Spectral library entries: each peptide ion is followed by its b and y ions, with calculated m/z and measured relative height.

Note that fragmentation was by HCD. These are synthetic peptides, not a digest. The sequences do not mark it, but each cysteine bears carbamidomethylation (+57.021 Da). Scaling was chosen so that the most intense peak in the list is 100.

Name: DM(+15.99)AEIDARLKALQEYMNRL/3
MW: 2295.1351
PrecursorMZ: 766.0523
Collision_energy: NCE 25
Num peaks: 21
132.102 25 y1
263.070 56 b2
334.107 33 b3
402.246 8 y3
463.149 46 b4
533.286 10 y4
580.292 13 b10++
615.811 25 b11++
633.337 10 y10++
672.353 30 b12++
696.350 28 y5
736.382 28 b13++
800.904 18 b14++
803.448 59 y13++
825.392 39 y6
860.962 61 y14++
917.504 62 y15++
953.451 31 y7
982.025 41 y16++
1017.544 100 y17++
1137.572 21 y9

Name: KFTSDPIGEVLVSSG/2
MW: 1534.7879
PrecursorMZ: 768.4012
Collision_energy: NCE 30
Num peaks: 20
163.071 36 y2
250.103 46 y3
276.171 4 b2
349.172 13 y4
377.218 5 b3
462.256 5 y5
488.243 36 b9++
537.777 44 b10++
579.277 28 b5
594.319 22 b11++
643.853 7 b12++
676.330 3 b6
687.369 5 b13++
789.414 25 b7
846.436 6 b8
975.478 75 b9
1074.547 100 b10
1187.631 80 b11
1286.699 25 b12
1373.731 4 b13

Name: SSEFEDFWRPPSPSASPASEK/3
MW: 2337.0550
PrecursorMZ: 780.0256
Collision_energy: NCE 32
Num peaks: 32
147.113 26 y1
175.071 36 b2
276.155 14 y2
304.114 41 b3
345.177 4 y7++
363.187 29 y3
434.225 6 y4
437.219 14 y9++
451.182 10 b4
529.262 2 y11++
531.277 57 y5
577.788 36 y12++
580.225 4 b5
618.309 17 y6
655.839 72 y13++
689.346 8 y7
695.252 4 b6
748.878 82 y14++
776.378 8 y8
822.412 78 y15++
842.320 3 b7
873.431 34 y9
879.926 100 y16++
944.447 72 y17++
960.463 7 y10
1017.981 51 y18++
1057.516 8 y11
1082.503 12 y19++
1126.019 2 y20++
1154.569 44 y12
1184.501 11 b9
1310.670 5 y13

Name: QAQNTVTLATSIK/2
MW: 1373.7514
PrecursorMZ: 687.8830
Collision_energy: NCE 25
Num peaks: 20
147.113 11 y1
200.103 28 b2
260.197 6 y2
328.162 18 b3
347.229 17 y3
442.204 6 b4
448.277 23 y4
519.314 35 y5
543.252 4 b5
588.335 14 y11++
623.854 3 y12++
632.398 22 y6
642.321 4 b6
733.445 100 y7
832.514 54 y8
856.452 1 b8
933.562 30 y9
1047.604 40 y10
1175.663 25 y11
1246.700 5 y12

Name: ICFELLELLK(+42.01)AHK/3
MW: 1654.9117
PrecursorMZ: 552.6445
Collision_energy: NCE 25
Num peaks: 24
147.113 2 y1
274.122 17 b2
284.172 2 y2
319.703 1 y5++
355.209 3 y3
376.245 3 y6++
421.190 1 b3
440.766 2 y7++
497.308 2 y8++
525.314 7 y4
550.233 5 b4
553.850 6 y9++
618.372 9 y10++
638.398 8 y5
663.317 5 b5
691.906 100 y11++
751.482 7 y6
771.921 78 y12++
776.401 2 b6
880.525 8 y7
905.444 4 b7
993.609 4 y8
1018.528 1 b8
1106.693 2 y9

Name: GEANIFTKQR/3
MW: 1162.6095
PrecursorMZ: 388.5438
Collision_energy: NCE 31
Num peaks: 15
175.119 15 y1
187.071 28 b2
216.140 1 y3++
258.108 1 b3
266.664 5 y4++
303.178 15 y2
340.198 22 y5++
396.740 15 y6++
431.272 21 y3
453.761 10 y7++
489.280 15 y8++
532.320 61 y4
679.389 100 y5
792.473 21 y6
906.516 2 y7

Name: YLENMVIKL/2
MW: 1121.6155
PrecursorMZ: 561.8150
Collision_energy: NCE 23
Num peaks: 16
132.102 8 y1
260.197 33 y2
277.155 42 b2
373.281 12 y3
406.197 9 b3
472.349 7 y4
480.283 3 y8++
496.268 3 b8++
603.390 6 y5
651.281 5 b5
717.433 18 y6
750.349 12 b6
846.475 100 y7
863.433 20 b7
959.559 19 y8
991.528 4 b8

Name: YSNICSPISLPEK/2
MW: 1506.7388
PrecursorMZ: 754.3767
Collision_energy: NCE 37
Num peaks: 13
147.113 12 y1
251.103 13 b2
276.155 9 y2
365.146 22 b3
373.208 100 y3
478.230 5 b4
486.292 14 y4
573.324 16 y5
686.408 3 y6
783.461 23 y7
870.493 16 y8
1030.524 21 y9
1143.608 3 y10

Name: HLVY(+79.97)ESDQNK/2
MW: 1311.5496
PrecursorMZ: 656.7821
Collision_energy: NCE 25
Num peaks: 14
147.113 11 y1
251.150 79 b2
261.156 12 y2
350.219 18 b3
389.214 13 y3
588.253 12 y9++
591.273 6 y5
720.316 6 y6
924.350 30 b7
963.346 27 y7
1052.408 16 b8
1062.414 100 y8
1166.451 10 b9
1175.498 27 y9

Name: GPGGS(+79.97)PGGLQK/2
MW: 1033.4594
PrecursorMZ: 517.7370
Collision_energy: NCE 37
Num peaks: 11
147.113 43 y1
155.081 38 b2
212.103 26 b3
275.171 19 y2
300.179 8 y6++
388.255 9 y3
445.277 13 y4
489.226 8 y10++
502.298 10 y5
599.351 100 y6
880.392 21 y9

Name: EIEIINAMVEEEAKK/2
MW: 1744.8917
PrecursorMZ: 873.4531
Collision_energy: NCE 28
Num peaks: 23
147.113 7 y1
243.134 33 b2
275.208 5 y2
346.245 8 y3
372.177 82 b3
475.287 8 y4
485.261 58 b4
574.784 4 y10++
598.345 14 b5
604.330 9 y5
631.326 12 y11++
687.869 18 y12++
712.388 4 b6
733.373 18 y6
752.390 35 y13++
783.425 8 b7
832.441 21 y7
963.482 38 y8
1034.519 32 y9
1148.562 100 y10
1261.646 75 y11
1374.730 20 y12
1503.772 10 y13

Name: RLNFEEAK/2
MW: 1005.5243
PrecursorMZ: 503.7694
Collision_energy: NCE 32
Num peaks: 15
147.113 43 y1
218.150 63 y2
270.192 2 b2
330.677 3 b5++
347.193 7 y3
384.235 8 b3
395.198 2 b6++
476.235 2 y4
531.304 19 b4
623.304 2 y5
660.346 45 b5
737.346 2 y6
789.389 100 b6
850.430 2 y7
860.426 34 b7

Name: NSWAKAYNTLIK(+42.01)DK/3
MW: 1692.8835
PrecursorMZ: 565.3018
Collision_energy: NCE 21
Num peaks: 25
147.113 2 y1
202.082 22 b2
262.140 3 y2
273.168 4 y4++
329.710 4 y5++
380.234 3 y6++
388.162 9 b3
432.245 14 y3
459.199 2 b4
468.222 4 b8++
518.746 15 b9++
545.329 58 y4
575.288 5 b10++
618.353 9 y10++
653.872 46 y11++
658.413 19 y5
746.912 100 y12++
759.461 13 y6
790.428 20 y13++
821.394 4 b7
873.504 5 y7
935.437 4 b8
1036.485 7 b9
1107.604 1 y9
1149.569 3 b10

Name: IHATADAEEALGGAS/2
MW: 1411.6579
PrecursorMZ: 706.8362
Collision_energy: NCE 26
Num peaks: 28
106.050 8 y1
177.087 27 y2
234.108 10 y3
251.150 14 b2
291.130 41 y4
322.187 7 b3
404.214 31 y5
405.193 6 b8++
423.235 4 b4
469.714 55 b9++
475.251 11 y6
494.272 6 b5
505.233 98 b10++
561.775 33 b11++
590.286 48 b12++
604.294 6 y7
609.299 11 b6
618.796 74 b13++
654.315 18 b14++
680.336 14 b7
733.336 2 y8
804.373 1 y9
809.379 20 b8
938.421 37 b9
1009.458 100 b10
1122.543 57 b11
1179.564 22 b12
1236.585 18 b13